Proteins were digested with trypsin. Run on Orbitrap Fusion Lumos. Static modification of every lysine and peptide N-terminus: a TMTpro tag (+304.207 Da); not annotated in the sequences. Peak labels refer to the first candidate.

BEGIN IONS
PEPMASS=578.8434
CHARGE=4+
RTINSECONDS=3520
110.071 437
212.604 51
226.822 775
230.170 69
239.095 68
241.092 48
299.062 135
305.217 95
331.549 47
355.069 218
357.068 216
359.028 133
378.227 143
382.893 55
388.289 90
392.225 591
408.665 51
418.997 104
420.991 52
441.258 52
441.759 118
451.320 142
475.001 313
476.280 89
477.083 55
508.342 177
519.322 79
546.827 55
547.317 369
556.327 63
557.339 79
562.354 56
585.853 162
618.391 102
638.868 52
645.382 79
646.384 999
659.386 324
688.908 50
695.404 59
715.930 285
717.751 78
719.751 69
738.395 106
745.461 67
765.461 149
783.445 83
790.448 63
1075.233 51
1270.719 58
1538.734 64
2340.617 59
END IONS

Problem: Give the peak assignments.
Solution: b4 at 646.384; b5^2+ at 392.225; immonium H at 110.071; b3 at 547.317; y6^2+ at 659.386; y7^2+ at 715.930; y2 at 508.342; y5^2+ at 585.853; y8^2+ at 765.461; y1 at 451.320; b6^2+ at 441.759; y4 at 738.395; a4 at 618.391; tag ion at 305.217; b2 at 476.280; b5 at 783.445; a3 at 519.322; y9^3+ at 556.327; FKD internal at 695.404

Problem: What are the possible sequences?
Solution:
1. NGAVHVIFKDDGK [almost certain]